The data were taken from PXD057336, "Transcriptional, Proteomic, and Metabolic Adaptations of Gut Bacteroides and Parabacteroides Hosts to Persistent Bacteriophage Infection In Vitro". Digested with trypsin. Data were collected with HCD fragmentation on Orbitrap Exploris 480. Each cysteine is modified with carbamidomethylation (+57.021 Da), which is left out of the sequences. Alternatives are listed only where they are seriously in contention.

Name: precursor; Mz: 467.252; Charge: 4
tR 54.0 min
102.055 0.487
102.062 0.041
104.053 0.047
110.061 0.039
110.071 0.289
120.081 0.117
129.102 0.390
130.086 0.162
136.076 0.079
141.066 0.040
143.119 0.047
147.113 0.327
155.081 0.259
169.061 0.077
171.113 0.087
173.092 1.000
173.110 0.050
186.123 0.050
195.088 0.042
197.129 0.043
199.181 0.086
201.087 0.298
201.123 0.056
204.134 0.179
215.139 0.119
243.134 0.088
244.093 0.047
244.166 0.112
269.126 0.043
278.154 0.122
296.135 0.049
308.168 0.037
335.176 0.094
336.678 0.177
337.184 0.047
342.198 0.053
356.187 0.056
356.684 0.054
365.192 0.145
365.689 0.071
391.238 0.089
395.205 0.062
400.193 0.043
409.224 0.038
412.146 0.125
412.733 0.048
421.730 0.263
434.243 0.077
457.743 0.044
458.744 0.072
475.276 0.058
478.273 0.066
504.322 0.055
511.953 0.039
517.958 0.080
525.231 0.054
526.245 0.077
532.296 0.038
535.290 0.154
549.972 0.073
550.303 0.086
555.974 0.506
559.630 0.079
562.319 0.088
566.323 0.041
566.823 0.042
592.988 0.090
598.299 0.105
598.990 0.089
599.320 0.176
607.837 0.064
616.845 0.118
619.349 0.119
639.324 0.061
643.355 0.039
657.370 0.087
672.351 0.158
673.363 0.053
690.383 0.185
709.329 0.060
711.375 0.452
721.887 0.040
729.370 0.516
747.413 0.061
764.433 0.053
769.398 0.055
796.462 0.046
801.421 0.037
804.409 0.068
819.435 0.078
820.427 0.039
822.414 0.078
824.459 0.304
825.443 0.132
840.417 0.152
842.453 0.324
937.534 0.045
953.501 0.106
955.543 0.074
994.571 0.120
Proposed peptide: AENERPTLIIGHTVMGK, probability 99%
Elemental formula: C80H136N24O25S
Monoisotopic mass: 1864.9829 Da
Matched intensity: 56%
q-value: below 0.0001
Neutral mass: 1864.979 Da
Order taken from the database: E4-L8
Annotation: 102.055: E immonium, 104.053: M immonium, 110.071: H immonium, 129.102: y1-H2O, 130.086: y1-NH3, 143.119: int IG-CO, 147.113: y1, 171.113: int IG, 173.092: a2, 186.123: y2-H2O, 195.088: int GH, 197.129: int TL-H2O, 201.087: b2, 201.123: int TV, 204.134: y2, 215.139: int TL, 296.135: int GHT, 335.176: y3, 336.678: y6++, 356.187: y7-H2O++, 365.192: y7++, 395.205: int GHTV, 400.193: int NER, 421.730: y8++, 434.243: y4, 478.273: y9++, 517.958: y14+++, 535.290: y5, 555.974: y15+++, 598.990: y16+++, 599.320: y16+++ M+1, 672.351: y6, 729.370: y7, 842.453: y8, 937.534: y9-H2O, 955.543: y9
Likely also present: EGGADILMK/2 at m/z 467.24, with 244.093: b3, 278.154: y2, 391.238: y3, 504.322: y4, 619.349: y5, 690.383: y6